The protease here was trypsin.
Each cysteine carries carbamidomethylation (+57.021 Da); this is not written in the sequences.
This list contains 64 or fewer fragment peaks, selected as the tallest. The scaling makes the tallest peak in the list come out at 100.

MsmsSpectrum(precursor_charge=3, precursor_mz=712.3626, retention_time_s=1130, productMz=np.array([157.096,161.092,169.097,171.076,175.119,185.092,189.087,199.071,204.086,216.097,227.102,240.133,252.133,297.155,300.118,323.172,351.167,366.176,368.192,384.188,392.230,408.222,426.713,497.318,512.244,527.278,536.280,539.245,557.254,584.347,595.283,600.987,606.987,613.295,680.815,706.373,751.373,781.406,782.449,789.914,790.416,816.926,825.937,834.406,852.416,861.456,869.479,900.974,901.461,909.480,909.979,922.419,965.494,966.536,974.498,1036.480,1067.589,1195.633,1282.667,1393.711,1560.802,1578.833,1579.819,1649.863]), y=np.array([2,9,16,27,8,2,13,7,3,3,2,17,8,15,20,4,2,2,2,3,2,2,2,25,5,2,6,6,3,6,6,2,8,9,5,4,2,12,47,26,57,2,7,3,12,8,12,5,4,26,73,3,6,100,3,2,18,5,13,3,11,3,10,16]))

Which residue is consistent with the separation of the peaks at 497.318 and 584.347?
The residue matching the gap of 87.029 is serine (S), residue mass 87.032.

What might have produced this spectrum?
TSEPAAPAQSQTPSPTSPPKR (99%)

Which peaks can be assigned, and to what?
157.096 internal PS-CO | 161.092 a2+ | 169.097 internal PA | 171.076 b2-H2O+ | 175.119 y1+ | 185.092 internal PS | 189.087 b2+ | 216.097 internal QS | 227.102 internal EP | 240.133 internal PAA | 297.155 internal PAQ | 300.118 b3-H2O+ | 368.192 internal APAQ | 384.188 internal PAQS | 408.222 internal PAAPA | 497.318 y4+ | 512.244 internal PAQSQ | 536.280 internal PAAPAQ | 539.245 b6-H2O+ | 557.254 b6+ | 584.347 y5+ | 613.295 internal PAQSQT | 706.373 precursor-H2O+++ | 781.406 y15-NH3++ | 782.449 y7+ | 789.914 y15++ | 816.926 y16-NH3++ | 869.479 y8+ | 900.974 y18-NH3++ | 909.480 y18++ | 922.419 b10-H2O+ | 965.494 y19-NH3++ | 966.536 y9+ | 1067.589 y10+ | 1195.633 y11+ | 1282.667 y12+ | 1393.711 y13-NH3+ | 1560.802 y15-H2O+ | 1578.833 y15+ | 1649.863 y16+